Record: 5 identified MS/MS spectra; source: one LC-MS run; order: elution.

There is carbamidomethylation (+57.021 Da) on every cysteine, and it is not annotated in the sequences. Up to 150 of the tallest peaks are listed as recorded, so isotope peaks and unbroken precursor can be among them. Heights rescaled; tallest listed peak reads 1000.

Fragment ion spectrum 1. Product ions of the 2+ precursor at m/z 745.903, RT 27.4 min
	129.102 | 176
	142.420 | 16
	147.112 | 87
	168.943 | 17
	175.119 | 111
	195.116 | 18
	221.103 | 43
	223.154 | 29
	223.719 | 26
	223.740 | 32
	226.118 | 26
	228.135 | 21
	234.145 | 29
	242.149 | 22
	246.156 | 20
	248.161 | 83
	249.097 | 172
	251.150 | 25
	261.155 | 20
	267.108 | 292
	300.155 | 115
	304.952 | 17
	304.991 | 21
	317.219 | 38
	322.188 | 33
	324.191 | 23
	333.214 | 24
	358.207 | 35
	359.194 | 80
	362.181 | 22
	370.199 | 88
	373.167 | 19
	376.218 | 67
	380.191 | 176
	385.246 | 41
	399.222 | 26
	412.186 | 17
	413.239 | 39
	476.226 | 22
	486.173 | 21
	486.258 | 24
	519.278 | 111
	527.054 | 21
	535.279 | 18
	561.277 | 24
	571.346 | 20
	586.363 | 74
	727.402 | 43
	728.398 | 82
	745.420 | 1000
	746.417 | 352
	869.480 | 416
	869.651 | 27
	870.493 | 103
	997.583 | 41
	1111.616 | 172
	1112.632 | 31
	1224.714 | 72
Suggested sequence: EHINKPADVIQAR
Chance of being right: 0.99
Monoisotopic mass: 1489.8001 Da; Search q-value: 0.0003; Neutral mass: 1489.791 Da
Marked peaks: 175.12 -> y1, 223.15 -> int HI-CO, 228.14 -> int IN, 242.15 -> int IQ, 246.16 -> y2, 249.10 -> b2-H2O, 251.15 -> int HI, 267.11 -> b2, 362.18 -> b3-H2O, 380.19 -> b3, 399.22 -> int ADVI, 476.23 -> b4-H2O, 586.36 -> y5, 869.48 -> y8, 997.58 -> y9, 1111.62 -> y10, 1224.71 -> y11

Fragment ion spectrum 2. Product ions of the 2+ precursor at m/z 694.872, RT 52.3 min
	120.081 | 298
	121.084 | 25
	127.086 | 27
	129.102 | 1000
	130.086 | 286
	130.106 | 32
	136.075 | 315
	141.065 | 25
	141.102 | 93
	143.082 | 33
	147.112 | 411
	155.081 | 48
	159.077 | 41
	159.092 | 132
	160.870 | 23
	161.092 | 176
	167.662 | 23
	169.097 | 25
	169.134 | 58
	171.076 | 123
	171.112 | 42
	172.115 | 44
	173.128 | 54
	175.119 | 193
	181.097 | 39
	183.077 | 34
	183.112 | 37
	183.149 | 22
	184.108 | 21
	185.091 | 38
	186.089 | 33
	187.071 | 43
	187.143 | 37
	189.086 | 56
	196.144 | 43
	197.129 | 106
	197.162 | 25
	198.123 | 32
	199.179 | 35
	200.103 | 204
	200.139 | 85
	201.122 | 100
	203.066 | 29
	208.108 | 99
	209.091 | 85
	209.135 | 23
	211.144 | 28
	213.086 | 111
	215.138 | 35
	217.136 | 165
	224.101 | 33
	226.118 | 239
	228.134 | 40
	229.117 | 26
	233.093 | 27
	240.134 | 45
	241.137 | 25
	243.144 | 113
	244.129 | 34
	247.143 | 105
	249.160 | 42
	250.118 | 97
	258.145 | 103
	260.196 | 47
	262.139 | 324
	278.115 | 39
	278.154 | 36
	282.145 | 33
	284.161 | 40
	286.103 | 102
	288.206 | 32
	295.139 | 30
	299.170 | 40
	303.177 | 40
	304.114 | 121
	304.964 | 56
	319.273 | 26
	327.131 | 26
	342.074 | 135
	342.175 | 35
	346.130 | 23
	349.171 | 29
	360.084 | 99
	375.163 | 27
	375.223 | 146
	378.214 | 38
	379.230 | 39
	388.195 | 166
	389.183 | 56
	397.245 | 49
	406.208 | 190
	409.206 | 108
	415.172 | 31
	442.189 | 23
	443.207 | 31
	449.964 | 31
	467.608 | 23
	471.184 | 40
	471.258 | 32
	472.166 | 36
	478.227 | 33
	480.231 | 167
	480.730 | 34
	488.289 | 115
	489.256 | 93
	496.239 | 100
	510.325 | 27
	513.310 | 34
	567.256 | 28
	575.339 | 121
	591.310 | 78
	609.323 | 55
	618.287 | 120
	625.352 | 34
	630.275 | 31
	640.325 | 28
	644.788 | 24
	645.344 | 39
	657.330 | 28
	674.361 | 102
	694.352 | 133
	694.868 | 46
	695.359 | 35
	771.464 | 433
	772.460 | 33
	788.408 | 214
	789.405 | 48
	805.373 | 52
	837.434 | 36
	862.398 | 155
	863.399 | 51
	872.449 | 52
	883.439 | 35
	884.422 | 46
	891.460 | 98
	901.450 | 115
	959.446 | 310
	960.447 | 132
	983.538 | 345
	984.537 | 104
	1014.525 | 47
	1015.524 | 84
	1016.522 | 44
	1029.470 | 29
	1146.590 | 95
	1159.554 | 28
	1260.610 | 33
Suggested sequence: KNYPDPVSIIDK
Chance of being right: 0.99
Monoisotopic mass: 1387.7347 Da; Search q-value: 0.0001; Neutral mass: 1387.729 Da
Marked peaks: 129.10 -> y1-H2O, 130.09 -> y1-NH3, 130.11 -> y1-H2O 13C, 136.08 -> immonium Y, 147.11 -> y1, 226.12 -> b2-NH3, 243.14 -> b2, 244.13 -> y2-H2O, 262.14 -> y2, 284.16 -> int PVS, 349.17 -> b6-H2O(2+), 375.16 -> int NYP, 375.22 -> y3, 378.21 -> a3, 388.20 -> b3-H2O, 389.18 -> b3-NH3, 397.25 -> int PVSI, 406.21 -> b3, 409.21 -> int PDPV, 496.24 -> int PDPVS, 510.33 -> int PVSII, 575.34 -> y5, 609.32 -> int PDPVSI, 618.29 -> b5, 625.35 -> int PVSIID, 694.87 -> prec(2+), 771.46 -> y7, 884.42 -> b8-NH3, 983.54 -> y9, 984.54 -> y9 13C, 1014.53 -> b9, 1146.59 -> y10
Likely co-fragmented peptide: TSDANINWNNLK, charge 2, m/z 695.34; its peaks: 189.09 -> b2, 260.20 -> y2, 304.11 -> b3, 674.36 -> y5, 788.41 -> y6, 1015.52 -> y8

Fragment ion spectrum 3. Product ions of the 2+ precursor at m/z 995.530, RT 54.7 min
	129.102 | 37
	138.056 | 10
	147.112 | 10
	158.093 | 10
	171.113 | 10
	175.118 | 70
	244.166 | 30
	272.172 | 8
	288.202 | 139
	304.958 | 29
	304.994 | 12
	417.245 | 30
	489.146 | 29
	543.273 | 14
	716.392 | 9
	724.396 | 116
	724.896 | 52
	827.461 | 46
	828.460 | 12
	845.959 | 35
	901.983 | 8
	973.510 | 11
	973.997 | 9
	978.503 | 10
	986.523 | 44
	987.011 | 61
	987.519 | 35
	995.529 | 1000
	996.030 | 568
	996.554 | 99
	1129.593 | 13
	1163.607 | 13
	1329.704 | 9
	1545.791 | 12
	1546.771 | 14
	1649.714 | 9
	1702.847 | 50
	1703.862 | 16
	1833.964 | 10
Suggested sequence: LGEKDTSLYRPALEELR
Chance of being right: 0.90
Monoisotopic mass: 1989.0531 Da; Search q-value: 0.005; Neutral mass: 1989.045 Da
Marked peaks: 158.09 -> y1-NH3, 171.11 -> b2, 175.12 -> y1, 288.20 -> y2, 417.25 -> y3, 543.27 -> b5, 724.40 -> y12(2+), 724.90 -> y12(2+) 13C, 827.46 -> y7, 828.46 -> y7 13C, 845.96 -> y14(2+), 986.52 -> prec-H2O(2+), 987.01 -> prec-NH3(2+), 987.52 -> prec-NH3(2+) 13C, 995.53 -> prec(2+), 996.03 -> prec(2+) 13C, 1129.59 -> y9-NH3, 1163.61 -> b10, 1329.70 -> y11-NH3, 1545.79 -> y13-NH3, 1702.85 -> b15, 1703.86 -> b15 13C

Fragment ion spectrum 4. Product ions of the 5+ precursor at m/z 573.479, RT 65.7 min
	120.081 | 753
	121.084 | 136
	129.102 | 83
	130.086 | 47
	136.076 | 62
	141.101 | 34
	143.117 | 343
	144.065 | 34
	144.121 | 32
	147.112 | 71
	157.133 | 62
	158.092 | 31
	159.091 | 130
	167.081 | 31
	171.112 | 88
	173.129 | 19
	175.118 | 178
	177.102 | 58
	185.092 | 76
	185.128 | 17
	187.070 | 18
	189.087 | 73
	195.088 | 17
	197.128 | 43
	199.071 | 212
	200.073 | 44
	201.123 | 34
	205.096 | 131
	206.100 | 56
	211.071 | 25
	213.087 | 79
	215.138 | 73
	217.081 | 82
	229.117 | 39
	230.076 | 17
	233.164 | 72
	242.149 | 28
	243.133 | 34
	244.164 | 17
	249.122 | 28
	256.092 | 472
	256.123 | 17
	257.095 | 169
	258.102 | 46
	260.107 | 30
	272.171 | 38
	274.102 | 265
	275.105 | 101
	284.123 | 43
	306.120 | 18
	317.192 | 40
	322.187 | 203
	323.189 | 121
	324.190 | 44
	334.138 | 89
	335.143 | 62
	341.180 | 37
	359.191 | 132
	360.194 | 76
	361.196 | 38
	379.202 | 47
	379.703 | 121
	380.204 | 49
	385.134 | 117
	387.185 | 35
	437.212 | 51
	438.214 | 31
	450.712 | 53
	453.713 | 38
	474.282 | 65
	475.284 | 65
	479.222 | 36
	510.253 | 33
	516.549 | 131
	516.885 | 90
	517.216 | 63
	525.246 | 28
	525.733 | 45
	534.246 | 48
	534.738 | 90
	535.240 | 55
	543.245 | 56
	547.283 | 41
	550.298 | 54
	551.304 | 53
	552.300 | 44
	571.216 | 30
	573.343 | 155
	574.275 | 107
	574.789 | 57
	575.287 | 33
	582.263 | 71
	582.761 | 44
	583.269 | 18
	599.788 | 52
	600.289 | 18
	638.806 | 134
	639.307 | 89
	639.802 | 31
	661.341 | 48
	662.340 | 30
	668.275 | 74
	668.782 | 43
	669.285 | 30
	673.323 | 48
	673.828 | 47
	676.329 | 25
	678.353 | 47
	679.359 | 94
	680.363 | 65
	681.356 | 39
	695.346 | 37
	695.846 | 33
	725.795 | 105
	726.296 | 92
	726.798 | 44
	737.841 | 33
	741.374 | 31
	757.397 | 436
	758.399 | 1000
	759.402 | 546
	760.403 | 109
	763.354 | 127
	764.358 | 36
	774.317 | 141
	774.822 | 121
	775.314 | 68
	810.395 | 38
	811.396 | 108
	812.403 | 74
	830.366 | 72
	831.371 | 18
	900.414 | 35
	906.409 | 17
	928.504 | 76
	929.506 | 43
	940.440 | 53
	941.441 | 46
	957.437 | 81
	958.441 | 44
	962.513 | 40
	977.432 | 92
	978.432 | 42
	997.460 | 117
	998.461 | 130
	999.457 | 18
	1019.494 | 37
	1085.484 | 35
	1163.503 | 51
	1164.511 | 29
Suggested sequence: IDFQHAHGLQELEFIQGHSETEAAR
Chance of being right: 0.99
Monoisotopic mass: 2862.3685 Da; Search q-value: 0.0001; Neutral mass: 2862.359 Da
Marked peaks: 120.08 -> immonium F, 121.08 -> immonium F 13C, 158.09 -> y1-NH3, 175.12 -> y1, 201.12 -> a2, 229.12 -> b2, 317.19 -> y3, 450.71 -> y8(2+), 453.71 -> b8(2+), 479.22 -> y9(2+), 510.25 -> b9(2+), 534.25 -> y10-H2O(2+), 534.74 -> y10-NH3(2+), 535.24 -> y10-NH3(2+) 13C, 543.25 -> y10(2+), 547.28 -> y5, 599.79 -> y11(2+), 600.29 -> y11(2+) 13C, 638.81 -> b11(2+), 639.31 -> b11(2+) 13C, 673.32 -> y12(2+), 673.83 -> y12(2+) 13C, 676.33 -> y6, 695.35 -> b12(2+), 695.85 -> b12(2+) 13C, 737.84 -> y13(2+), 763.35 -> y7, 764.36 -> y7 13C, 900.41 -> y8, 906.41 -> b8, 957.44 -> y9, 958.44 -> y9 13C, 1019.49 -> b9, 1085.48 -> y10
Likely co-fragmented peptide: DTGIPADIWR, charge 2, m/z 572.29; its peaks: 217.08 -> b2, 274.10 -> b3, 361.20 -> y2, 387.19 -> b4, 474.28 -> y3, 757.40 -> y6

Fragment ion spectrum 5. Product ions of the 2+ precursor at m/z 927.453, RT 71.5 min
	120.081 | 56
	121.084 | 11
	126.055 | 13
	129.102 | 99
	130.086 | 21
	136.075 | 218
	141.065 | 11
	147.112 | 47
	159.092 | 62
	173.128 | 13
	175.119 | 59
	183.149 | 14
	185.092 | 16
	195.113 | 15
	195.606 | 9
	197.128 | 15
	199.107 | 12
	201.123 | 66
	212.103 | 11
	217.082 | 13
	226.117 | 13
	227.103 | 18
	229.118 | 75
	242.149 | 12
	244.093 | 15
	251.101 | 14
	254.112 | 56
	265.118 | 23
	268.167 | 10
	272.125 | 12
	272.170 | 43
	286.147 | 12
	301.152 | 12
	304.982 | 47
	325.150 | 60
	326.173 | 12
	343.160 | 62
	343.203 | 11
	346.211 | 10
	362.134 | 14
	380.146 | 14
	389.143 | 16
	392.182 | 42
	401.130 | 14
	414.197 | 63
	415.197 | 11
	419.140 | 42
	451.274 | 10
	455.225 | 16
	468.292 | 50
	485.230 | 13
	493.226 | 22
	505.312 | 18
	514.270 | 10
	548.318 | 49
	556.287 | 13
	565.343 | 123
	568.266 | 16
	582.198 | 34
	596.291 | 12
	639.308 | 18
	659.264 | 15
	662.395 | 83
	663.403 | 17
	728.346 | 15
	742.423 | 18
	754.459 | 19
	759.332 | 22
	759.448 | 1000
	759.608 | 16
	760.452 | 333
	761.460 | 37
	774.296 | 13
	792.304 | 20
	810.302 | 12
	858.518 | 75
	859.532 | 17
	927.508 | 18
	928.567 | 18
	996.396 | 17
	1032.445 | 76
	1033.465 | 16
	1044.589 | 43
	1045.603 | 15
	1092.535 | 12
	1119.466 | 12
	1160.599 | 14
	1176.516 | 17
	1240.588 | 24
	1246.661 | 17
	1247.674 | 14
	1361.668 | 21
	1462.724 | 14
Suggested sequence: DLYTDSDWVPPPPPVR
Chance of being right: 0.99
Monoisotopic mass: 1852.8996 Da; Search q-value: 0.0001; Neutral mass: 1852.891 Da
Marked peaks: 136.08 -> immonium Y, 159.09 -> immonium W, 175.12 -> y1, 195.11 -> int PP, 197.13 -> int VP, 201.12 -> a2, 217.08 -> int TD, 229.12 -> b2, 265.12 -> int YT, 362.13 -> int YTD-H2O, 380.15 -> int YTD, 389.14 -> int SDW, 392.18 -> b3, 419.14 -> int TDSD, 468.29 -> y4, 493.23 -> b4, 548.32 -> y5-NH3, 565.34 -> y5, 662.40 -> y6, 663.40 -> y6 13C, 742.42 -> y7-NH3, 759.45 -> y7, 760.45 -> y7 13C, 761.46 -> y7 13C2, 792.30 -> b7-H2O, 810.30 -> b7, 858.52 -> y8, 996.40 -> b8, 1044.59 -> y9, 1246.66 -> y11, 1247.67 -> y11 13C, 1361.67 -> y12, 1462.72 -> y13

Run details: The biological material was derived from Mus musculus. Proteins were subjected to digestion with trypsin. Spectra were recorded on Q Exactive HF using HCD fragmentation.